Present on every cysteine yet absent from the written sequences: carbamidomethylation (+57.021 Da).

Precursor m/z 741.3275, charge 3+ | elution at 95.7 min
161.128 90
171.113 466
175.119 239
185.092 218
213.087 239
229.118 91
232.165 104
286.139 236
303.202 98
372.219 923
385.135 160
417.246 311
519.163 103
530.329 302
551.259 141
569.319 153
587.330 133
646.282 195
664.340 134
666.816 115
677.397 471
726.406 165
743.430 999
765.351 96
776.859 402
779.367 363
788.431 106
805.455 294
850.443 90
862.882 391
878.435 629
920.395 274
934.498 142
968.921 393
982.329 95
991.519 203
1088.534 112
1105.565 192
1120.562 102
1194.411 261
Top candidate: GLDPDGDGYACGWDPAPFRR
Estimated confidence: fairly confident
PTMs: only the fixed ones
Share of listed intensity explained: 56%
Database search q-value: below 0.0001
Protein: Excalibur calcium-binding domain-containing protein (SPO2968, Q5LP81)
Species: Ruegeria pomeroyi
Matched peaks: 171.113 (b2) | 175.119 (y1) | 185.092 (DP-CO internal) | 213.087 (DP internal) | 229.118 (LD internal) | 286.139 (b3) | 372.219 (y6(2+)) | 385.135 (DPDG internal) | 519.163 (CGWD internal) | 569.319 (PAPFR internal) | 646.282 (y17(3+)) | 666.816 (y11(2+)) | 726.406 (y6-NH3) | 743.430 (y6) | 776.859 (y13(2+)) | 862.882 (y15(2+)) | 920.395 (y16(2+)) | 968.921 (y17(2+))

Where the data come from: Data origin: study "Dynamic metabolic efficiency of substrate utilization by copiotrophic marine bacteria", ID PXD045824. Organisms in this study: Alteromonas macleodii and Ruegeria pomeroyi DSS-3. Protein extracts, tryptic digest; trap and C18 Reprosil-Gold nanoLC column, 190 min formic acid/acetonitrile gradient; Orbitrap Fusion, orbitrap MS1 at 240000 resolution, data-dependent ion-trap MS/MS, label-free. The peptides result from digestion with trypsin. The instrument used was Orbitrap Fusion.